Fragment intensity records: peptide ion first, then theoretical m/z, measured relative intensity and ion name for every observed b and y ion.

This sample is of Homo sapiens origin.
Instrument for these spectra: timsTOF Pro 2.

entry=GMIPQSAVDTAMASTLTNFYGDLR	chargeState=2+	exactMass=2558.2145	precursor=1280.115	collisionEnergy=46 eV
MZ, Relative, Ion
460.251, 46, y4+
614.297, 25, b6+
685.334, 43, b7+
985.474, 100, y8+
1071.514, 48, b11+
1098.558, 30, y9+
1199.605, 9, y10+
1202.554, 19, b12+
1273.592, 43, b13+
1488.715, 37, y13+

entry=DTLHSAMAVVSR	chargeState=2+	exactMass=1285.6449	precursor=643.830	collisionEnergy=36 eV
MZ, Relative, Ion
361.219, 51, y3+
467.225, 54, b4+
554.257, 35, b5+
625.294, 65, b6+
662.365, 78, y6+
733.403, 63, y7+
756.334, 10, b7+
820.435, 100, y8+
827.372, 42, b8+
957.493, 52, y9+
1070.578, 29, y10+

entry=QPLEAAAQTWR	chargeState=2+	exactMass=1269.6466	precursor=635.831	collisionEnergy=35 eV
MZ, Relative, Ion
339.203, 100, b3+
361.198, 43, y2+
462.246, 45, y3+
590.305, 25, y4+
661.342, 59, y5+
732.379, 84, y6+
803.416, 77, y7+
932.458, 41, y8+
1045.542, 24, y9+
1142.595, 22, y10+

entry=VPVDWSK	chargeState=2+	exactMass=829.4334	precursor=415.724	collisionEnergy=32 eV
MZ, Relative, Ion
234.145, 45, y2+
420.224, 46, y3+
535.251, 39, y4+
634.320, 100, y5+
731.372, 26, y6+

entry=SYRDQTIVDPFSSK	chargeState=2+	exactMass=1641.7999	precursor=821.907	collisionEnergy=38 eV
MZ, Relative, Ion
321.177, 100, y3+
407.204, 62, b3+
522.231, 42, b4+
565.298, 62, y5+
680.325, 49, y6+
751.337, 61, b6+
779.393, 52, y7+
864.421, 26, b7+
963.489, 28, b8+
1078.516, 47, b9+

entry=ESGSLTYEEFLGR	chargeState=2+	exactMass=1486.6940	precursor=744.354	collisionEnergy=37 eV
MZ, Relative, Ion
232.140, 100, y2+
345.224, 36, y3+
492.293, 38, y4+
621.336, 59, y5+
750.378, 21, y6+
913.441, 73, y7+
1014.489, 45, y8+